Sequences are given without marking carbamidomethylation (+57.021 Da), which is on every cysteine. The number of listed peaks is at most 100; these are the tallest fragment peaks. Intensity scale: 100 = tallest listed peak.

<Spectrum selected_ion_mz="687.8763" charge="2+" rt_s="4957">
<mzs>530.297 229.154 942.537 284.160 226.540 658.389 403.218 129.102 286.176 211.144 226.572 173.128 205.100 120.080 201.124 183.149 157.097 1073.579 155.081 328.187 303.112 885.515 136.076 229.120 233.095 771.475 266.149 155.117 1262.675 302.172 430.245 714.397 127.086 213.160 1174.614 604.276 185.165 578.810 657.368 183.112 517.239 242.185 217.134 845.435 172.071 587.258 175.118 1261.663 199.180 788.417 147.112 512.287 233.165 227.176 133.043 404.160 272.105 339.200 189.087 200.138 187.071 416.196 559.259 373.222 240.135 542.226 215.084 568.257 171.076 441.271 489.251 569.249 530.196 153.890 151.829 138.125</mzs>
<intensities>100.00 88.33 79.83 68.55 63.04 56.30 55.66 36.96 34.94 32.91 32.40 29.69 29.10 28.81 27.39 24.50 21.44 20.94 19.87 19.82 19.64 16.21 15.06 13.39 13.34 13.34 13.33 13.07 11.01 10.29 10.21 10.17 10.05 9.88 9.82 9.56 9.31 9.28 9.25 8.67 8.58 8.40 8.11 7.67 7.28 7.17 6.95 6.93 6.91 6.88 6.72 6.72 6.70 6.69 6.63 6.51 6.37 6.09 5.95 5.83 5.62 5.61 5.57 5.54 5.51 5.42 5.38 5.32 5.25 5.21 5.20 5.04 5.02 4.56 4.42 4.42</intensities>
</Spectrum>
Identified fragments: 229.154: y(2) | 286.176: y(3) | 530.297: y(5) | 658.389: y(6) | 771.475: y(7) | 885.515: y(8) | 942.537: y(9) | 1073.579: y(10) | 1174.614: y(11) | 1261.663: y(12) | 201.124: b(2) | 302.172: b(3) | 604.276: b(6) | 211.144: y(2)-18 | 578.810: y(11)-18^2 | 183.112: b(2)-18 | 284.160: b(3)-18 | 587.258: b(6)-17 | 173.128: a(2) | 127.086: internal GP-28 | 155.081: internal GP | 171.076: internal ST-18 | 172.071: internal GN | 189.087: internal ST | 205.100: internal TM-28 | 215.084: internal TM-18 | 233.095: internal TM | 242.185: internal LK | 303.112: internal MGN | 373.222: internal KPF | 404.160: internal TMGN | 416.196: internal MGNL | 430.245: internal KPFG | 120.080: immonium F
Putative peptide: LSTMGNLKPFGPL
Chance of being right: 0.50
Other contenders: LSTMGNLKPFGPI, probability 0.50
I/L variants: identical fragment masses.
Measured neutral mass: 1373.738 Da

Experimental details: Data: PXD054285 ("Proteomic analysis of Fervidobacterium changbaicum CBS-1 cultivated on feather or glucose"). Organism of origin: Fervidobacterium changbaicum. Sample details: strain: CBS-1; genome: CP026721. Digestion protease: trypsin. The mass spectrometer used for acquisition was Orbitrap Exploris 480.